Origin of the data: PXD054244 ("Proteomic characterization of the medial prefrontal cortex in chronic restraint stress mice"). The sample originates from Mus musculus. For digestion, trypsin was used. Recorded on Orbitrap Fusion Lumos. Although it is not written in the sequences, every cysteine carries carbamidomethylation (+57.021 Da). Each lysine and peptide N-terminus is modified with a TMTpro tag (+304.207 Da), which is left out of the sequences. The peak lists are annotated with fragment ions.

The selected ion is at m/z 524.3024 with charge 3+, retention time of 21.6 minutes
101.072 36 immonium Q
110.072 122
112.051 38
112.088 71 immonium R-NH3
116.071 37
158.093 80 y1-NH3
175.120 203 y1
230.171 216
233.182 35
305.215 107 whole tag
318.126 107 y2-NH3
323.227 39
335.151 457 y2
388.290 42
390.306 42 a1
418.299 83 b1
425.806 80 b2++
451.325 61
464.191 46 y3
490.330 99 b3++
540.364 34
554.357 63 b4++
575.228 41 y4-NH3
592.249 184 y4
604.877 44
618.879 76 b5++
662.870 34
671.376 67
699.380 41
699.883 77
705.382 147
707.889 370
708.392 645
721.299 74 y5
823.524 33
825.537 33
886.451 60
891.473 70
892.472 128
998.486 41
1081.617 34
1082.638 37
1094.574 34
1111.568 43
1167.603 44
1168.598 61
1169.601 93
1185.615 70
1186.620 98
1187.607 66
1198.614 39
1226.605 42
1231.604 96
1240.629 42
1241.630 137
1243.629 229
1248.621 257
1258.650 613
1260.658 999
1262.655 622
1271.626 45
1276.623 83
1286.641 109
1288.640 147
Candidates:
1. LKEQECR (confidence 99%)
Mods: only the fixed ones | Precursor mass error: +3.8 ppm | Matched intensity: 22% | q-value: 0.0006 | Protein match: V-type proton ATPase subunit d 1 (Atp6v0d1, P51863) | Residues: 321-327 | Order not fixed by the main ion series: none